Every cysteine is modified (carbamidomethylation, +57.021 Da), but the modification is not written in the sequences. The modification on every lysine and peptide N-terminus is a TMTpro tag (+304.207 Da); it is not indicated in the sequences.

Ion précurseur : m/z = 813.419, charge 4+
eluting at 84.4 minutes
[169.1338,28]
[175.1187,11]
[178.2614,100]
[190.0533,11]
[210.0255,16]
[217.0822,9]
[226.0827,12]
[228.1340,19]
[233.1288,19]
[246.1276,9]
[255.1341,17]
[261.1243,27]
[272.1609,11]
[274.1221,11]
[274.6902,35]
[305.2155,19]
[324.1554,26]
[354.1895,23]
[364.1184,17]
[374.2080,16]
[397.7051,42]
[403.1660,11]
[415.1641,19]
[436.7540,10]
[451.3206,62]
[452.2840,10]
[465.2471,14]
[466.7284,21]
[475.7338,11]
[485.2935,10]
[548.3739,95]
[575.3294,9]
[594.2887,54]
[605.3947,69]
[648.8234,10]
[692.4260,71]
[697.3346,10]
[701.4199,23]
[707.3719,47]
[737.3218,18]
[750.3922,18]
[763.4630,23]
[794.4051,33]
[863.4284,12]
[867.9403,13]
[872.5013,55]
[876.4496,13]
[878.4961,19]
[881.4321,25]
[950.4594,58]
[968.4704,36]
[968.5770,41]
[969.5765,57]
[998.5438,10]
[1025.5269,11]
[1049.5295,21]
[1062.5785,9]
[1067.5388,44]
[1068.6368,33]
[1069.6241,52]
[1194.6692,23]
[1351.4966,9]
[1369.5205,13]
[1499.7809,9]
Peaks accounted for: int(TD) at 217.0822, int(VQ) at 228.1340, int(PY-CO) at 233.1288, int(PY) at 261.1243, y(2)++ at 274.6902, whole tag at 305.2155, int(TM(+15.99)D) at 364.1184, int(LPY) at 374.2080, y(1) at 451.3206, b(1) at 465.2471, y(2) at 548.3739, b(2) at 594.2887, y(3) at 605.3947, y(4) at 692.4260, b(3) at 707.3719, int(PYLTM(+15.99)D) at 737.3218, y(11)++ at 750.3922, y(5) at 763.4630, b(4) at 794.4051, b(5)-H2O at 863.4284, y(6) at 878.4961, b(5) at 881.4321, b(6)-H2O at 950.4594, b(6) at 968.4704, y(7) at 1025.5269, b(7)-H2O at 1049.5295, y(8)-CH4SO at 1062.5785, b(7) at 1067.5388, y(11) at 1499.7809
Best hit: CELSSSVQTDINLPYLTM(+15.99)DASGPK [very high]
Modified residues: oxidation on M18; Intensity explained: 54%; Backbone bonds with an ion: 15 of 23; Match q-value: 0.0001; From protein: Stress-70 protein, mitochondrial (Hspa9, P38647); Protein's organism: Mus musculus

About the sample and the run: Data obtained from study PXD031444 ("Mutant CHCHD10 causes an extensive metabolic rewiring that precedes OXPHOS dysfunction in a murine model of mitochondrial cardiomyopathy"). Species of origin: Mus musculus. The sample: material: heart. Digestion was done with trypsin. The instrument was Orbitrap Fusion Lumos, and the fragmentation method was HCD.